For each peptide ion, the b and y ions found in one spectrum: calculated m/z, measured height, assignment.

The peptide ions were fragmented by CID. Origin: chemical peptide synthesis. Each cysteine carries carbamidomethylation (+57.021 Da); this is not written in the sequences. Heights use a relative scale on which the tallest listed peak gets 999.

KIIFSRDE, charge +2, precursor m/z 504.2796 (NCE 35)
766.373 [999] [y6],
879.457 [579] [y7],
653.289 [490] [y5],
430.753 [250] [b7^2],
860.499 [110] [b7],
242.186 [80] [b2],
355.270 [80] [b3],
440.232 [50] [y7^2],
327.148 [30] [y5^2],
373.240 [20] [b6^2],
419.188 [20] [y3],
745.472 [10] [b6]

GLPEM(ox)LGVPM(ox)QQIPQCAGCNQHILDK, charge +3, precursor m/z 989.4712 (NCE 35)
1077.498 [999] [y18^2],
770.853 [358] [y13^2],
1155.557 [298] [y10],
813.417 [179] [b8],
1426.707 [119] [b13],
1212.085 [104] [y21^2],
827.395 [60] [y14^2],
1127.032 [60] [y19^2],
1398.650 [60] [y24^2],
657.328 [45] [b6],
1540.699 [45] [y13],
658.298 [30] [y11^2],
867.468 [30] [y7],
1410.650 [30] [b25^2],
544.244 [15] [b5],
625.367 [15] [y5],
714.349 [15] [b7],
1028.972 [15] [y17^2],
1084.520 [15] [y9],
1285.603 [15] [y22^2],
1313.623 [15] [b12],
1350.124 [15] [y23^2]

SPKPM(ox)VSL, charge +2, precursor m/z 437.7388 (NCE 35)
372.191 [999] [b7^2],
656.344 [500] [b6],
219.134 [300] [y2],
743.376 [280] [b7],
328.675 [100] [b6^2],
557.275 [80] [b5],
132.102 [60] [y1],
394.223 [60] [y7^2],
562.291 [60] [y5],
313.187 [50] [b3],
690.385 [50] [y6],
185.092 [30] [b2],
318.202 [30] [y3],
279.141 [20] [b5^2]

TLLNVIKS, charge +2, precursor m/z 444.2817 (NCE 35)
673.424 [999] [y6],
654.419 [460] [b6],
215.139 [440] [b2],
391.760 [320] [b7^2],
234.145 [190] [y2],
560.340 [160] [y5],
782.513 [140] [b7],
541.334 [110] [b5],
328.223 [100] [b3],
347.229 [100] [y3],
393.758 [70] [y7^2],
337.216 [50] [y6^2],
280.674 [10] [y5^2]

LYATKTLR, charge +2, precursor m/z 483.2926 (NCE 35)
689.430 [999] [y6],
426.751 [605] [y7^2],
345.219 [575] [y6^2],
618.393 [363] [y5],
277.155 [303] [b2],
389.251 [242] [y3],
517.346 [212] [y4],
348.192 [91] [b3],
175.119 [76] [y1],
449.239 [61] [b4],
288.203 [45] [y2],
309.700 [45] [y5^2],
852.494 [45] [y7],
259.176 [30] [y4^2],
577.334 [30] [b5],
791.466 [30] [b7],
678.382 [15] [b6]

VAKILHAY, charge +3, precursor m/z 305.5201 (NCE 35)
408.242 [999] [y7^2],
372.724 [70] [y6^2],
182.081 [30] [y1],
253.118 [30] [y2],
331.721 [30] [b6^2],
367.240 [30] [b7^2],
171.113 [20] [b2],
390.177 [10] [y3],
503.261 [10] [y4]

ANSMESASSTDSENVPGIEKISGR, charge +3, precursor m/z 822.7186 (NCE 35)
888.442 [999] [y17^2],
967.477 [999] [y19^2],
1031.998 [789] [y20^2],
801.410 [509] [y15^2],
844.926 [480] [y16^2],
1141.034 [430] [y22^2],
478.780 [390] [y9^2],
923.961 [390] [y18^2],
1097.518 [360] [y21^2],
1118.008 [220] [b22^2],
802.478 [210] [y7],
750.886 [170] [y14^2],
693.373 [140] [y13^2],
1017.950 [140] [b20^2],
778.304 [100] [b8],
956.552 [100] [y9],
585.336 [80] [y11^2],
689.394 [80] [y6],
691.272 [70] [b7],
533.202 [50] [b5],
432.257 [40] [y4],
528.314 [40] [y10^2],
649.857 [40] [y12^2],
1510.596 [40] [b15],
560.352 [30] [y5],
620.234 [30] [b6],
859.500 [30] [y8],
1055.621 [30] [y10],
1169.664 [30] [y11],
319.172 [20] [y3],
345.201 [20] [y6^2],
430.253 [20] [y8^2],
865.336 [20] [b9],
1081.410 [20] [b11],
1168.442 [20] [b12],
273.119 [10] [b3],
404.160 [10] [b4],
966.383 [10] [b10],
1146.518 [10] [b23^2],
1298.706 [10] [y12],
1411.528 [10] [b14]

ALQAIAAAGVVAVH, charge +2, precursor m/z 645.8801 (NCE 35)
581.341 [999] [y6],
710.420 [769] [b8],
794.452 [490] [y9],
965.578 [430] [b11],
723.415 [390] [y8],
568.345 [310] [b6],
866.509 [310] [b10],
497.308 [280] [b5],
326.182 [260] [y3],
425.251 [240] [y4],
524.319 [220] [y5],
767.441 [210] [b9],
553.819 [200] [y12^2],
610.362 [200] [y13^2],
652.378 [130] [y7],
384.224 [110] [b4],
907.536 [90] [y10],
1135.683 [80] [b13],
1036.615 [70] [b12],
978.573 [60] [y11],
255.145 [50] [y2],
639.382 [50] [b7],
313.187 [40] [b3],
454.272 [20] [y10^2],
1106.632 [20] [y12]

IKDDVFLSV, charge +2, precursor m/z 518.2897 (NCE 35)
831.461 [999] [b7],
571.309 [615] [b5],
205.118 [538] [y2],
459.750 [500] [b8^2],
465.271 [500] [y4],
718.377 [384] [b6],
918.493 [307] [b8],
318.202 [192] [y3],
461.748 [128] [y8^2],
794.393 [90] [y7],
242.186 [77] [b2],
416.234 [77] [b7^2],
472.240 [77] [b4],
922.488 [51] [y8],
564.339 [38] [y5],
359.692 [26] [b6^2],
357.213 [13] [b3]

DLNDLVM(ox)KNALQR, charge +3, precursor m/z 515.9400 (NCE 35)
659.351 [999] [y11^2],
416.262 [579] [y3],
565.779 [440] [b10^2],
488.274 [210] [y8^2],
229.118 [200] [b2],
303.178 [170] [y2],
602.329 [160] [y10^2],
487.299 [150] [y4],
530.261 [140] [b9^2],
622.321 [110] [b11^2],
544.816 [90] [y9^2],
438.740 [80] [y7^2],
571.272 [60] [b5],
686.350 [50] [b12^2],
343.161 [40] [b3],
458.188 [40] [b4],
601.342 [40] [y5],
670.341 [30] [b6],
175.119 [20] [y1],
365.222 [20] [y6^2],
473.239 [20] [b8^2],
817.376 [20] [b7],
945.471 [10] [b8],
1130.551 [10] [b10]

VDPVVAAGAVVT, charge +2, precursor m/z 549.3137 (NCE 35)
588.335 [999] [y7],
510.292 [749] [b5],
517.298 [669] [y6],
581.329 [659] [b6],
652.366 [410] [b7],
446.261 [270] [y5],
780.425 [150] [b9],
687.404 [120] [y8],
411.224 [100] [b4],
879.493 [100] [b10],
978.562 [100] [b11],
318.202 [60] [y3],
219.134 [50] [y2],
709.388 [30] [b8],
389.239 [20] [y4],
215.103 [10] [b2],
312.155 [10] [b3],
883.525 [10] [y10]